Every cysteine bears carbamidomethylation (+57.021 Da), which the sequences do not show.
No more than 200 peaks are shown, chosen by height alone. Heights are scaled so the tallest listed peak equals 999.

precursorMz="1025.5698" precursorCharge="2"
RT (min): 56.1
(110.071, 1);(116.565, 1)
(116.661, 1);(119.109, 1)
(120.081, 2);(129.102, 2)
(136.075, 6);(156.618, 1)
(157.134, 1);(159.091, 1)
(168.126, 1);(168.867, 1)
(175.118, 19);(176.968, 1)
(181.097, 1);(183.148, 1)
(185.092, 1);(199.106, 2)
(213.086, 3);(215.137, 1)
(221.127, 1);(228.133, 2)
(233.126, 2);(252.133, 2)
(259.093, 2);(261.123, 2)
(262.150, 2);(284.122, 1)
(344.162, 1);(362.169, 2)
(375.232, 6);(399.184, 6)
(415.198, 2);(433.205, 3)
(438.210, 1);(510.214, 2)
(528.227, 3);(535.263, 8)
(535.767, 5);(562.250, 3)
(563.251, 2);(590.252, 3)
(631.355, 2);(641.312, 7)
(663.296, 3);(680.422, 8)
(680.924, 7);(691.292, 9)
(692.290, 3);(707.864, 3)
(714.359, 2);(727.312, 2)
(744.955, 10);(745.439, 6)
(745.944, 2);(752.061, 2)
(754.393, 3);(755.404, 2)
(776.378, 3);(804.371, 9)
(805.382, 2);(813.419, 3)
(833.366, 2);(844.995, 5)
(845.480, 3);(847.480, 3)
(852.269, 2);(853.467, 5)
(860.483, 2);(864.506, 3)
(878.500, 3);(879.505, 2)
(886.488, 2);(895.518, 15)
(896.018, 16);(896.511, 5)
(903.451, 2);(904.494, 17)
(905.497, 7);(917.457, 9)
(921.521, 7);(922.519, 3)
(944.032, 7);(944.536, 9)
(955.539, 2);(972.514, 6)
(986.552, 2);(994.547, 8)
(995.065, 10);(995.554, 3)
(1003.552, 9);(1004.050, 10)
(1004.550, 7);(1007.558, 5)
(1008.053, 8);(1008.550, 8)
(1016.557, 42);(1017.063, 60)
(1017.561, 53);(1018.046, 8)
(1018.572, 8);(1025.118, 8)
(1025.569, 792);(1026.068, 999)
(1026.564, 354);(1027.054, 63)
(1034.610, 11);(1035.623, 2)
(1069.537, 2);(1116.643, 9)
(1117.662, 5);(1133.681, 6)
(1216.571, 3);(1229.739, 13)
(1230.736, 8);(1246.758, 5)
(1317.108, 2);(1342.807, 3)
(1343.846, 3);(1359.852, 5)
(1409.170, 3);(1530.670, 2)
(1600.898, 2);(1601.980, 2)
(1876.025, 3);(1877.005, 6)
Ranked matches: {"YPTAEEILVLGGYLRLSR": 0.99}
Modifications: none; Calculated mass: 2049.1259 Da; Error: -0.4 ppm; Intensity explained: 90%; Cleavages seen: 14 of 17; Protein: Phostensin (PPP1R18, Q6NYC8); Organism: Homo sapiens; Neutral mass: 2049.125 Da; Order not fixed by the main ion series: G12-R15
Matched peaks:
175.12 → y1
262.15 → y2
375.23 → y3
864.51 → y7
921.52 → y8
1034.61 → y9
1133.68 → y10
1246.76 → y11
1359.85 → y12
680.42 → y12^2+
744.96 → y13^2+
845.00 → y15^2+
895.52 → y16^2+
944.03 → y17^2+
261.12 → b2
362.17 → b3
433.21 → b4
562.25 → b5
691.29 → b6
804.37 → b7
917.46 → b8
1876.03 → b17
847.48 → y7-NH3
904.49 → y8-NH3
1116.64 → y10-NH3
1229.74 → y11-NH3
1342.81 → y12-NH3
1600.90 → y14-NH3
344.16 → b3-H2O
415.20 → b4-H2O
886.49 → b16-NH3^2+
233.13 → a2
663.30 → a6
776.38 → a7
1016.56 → precursor-H2O^2+
1017.06 → precursor-NH3^2+
1025.57 → precursor^2+
181.10 → int. PT-H2O
199.11 → int. PT
228.13 → int. LGG
259.09 → int. EE
399.18 → int. PTAE
528.23 → int. PTAEE
641.31 → int. PTAEEI
136.08 → immonium Y
563.25 → b5 iso1
680.92 → y12^2+ iso1
692.29 → b6 iso1
896.02 → y16^2+ iso1
896.51 → y16^2+ iso2
905.50 → y8-NH3 iso1
922.52 → y8 iso1
944.54 → y17^2+ iso1
1017.56 → precursor-NH3^2+ iso1
1026.07 → precursor^2+ iso1
1026.56 → precursor^2+ iso2
1230.74 → y11-NH3 iso1

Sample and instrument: The specimen is from Homo sapiens. The proteins had been digested by trypsin. Fragmentation = HCD.